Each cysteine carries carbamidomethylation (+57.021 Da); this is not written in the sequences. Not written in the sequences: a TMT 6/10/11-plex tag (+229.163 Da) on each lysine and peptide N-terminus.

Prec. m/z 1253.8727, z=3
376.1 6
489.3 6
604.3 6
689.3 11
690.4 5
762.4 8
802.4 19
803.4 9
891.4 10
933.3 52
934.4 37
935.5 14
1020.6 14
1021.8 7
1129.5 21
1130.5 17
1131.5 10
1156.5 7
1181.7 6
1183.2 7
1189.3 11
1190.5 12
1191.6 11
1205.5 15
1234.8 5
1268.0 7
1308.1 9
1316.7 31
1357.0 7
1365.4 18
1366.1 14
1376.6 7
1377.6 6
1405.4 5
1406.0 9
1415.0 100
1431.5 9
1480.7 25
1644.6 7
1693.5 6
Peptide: QMAELMPVGDNNFS[Phospho]DS[Phospho]EEGEGLEESADIK, probability 90%
Modified residues: phosphorylation on S14 and phosphorylation on S16
Molecular formula: C145[13C]8H243N35[15N]2O64P2S2
Precursor error: -1.6 ppm
Bonds covered: 13 of 28
Source protein: RE1-silencing transcription factor (REST, Q13127)
Residues: 72-100
Organism: Homo sapiens
Measured neutral mass: 3758.596 Da
Assignments: y1 (376.1), y2 (489.3), y3 (604.3), y5 (762.4), y6 (891.4), y7 (1020.6), y9 (1190.5), y11 (1376.6), y22++ (1365.4), b4 (689.3), b5 (802.4), b6 (933.3), b8 (1129.5), y22-H3PO4++ (1316.7), b4 13C (690.4), b5 13C (803.4), b6 13C (934.4), b8 13C (1130.5), y9 13C (1191.6), y11 13C (1377.6)

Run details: The sample was obtained from Homo sapiens. The sample: strain: HEK293T; material: cells; extract: phosphopeptide enrichment (Fe-NTA); fraction: 4. Peptides were generated by digestion with trypsin. Fragmentation: CID; instrument: Orbitrap Fusion Lumos. Fragments were measured at unit resolution, so match them within 0.5 m/z.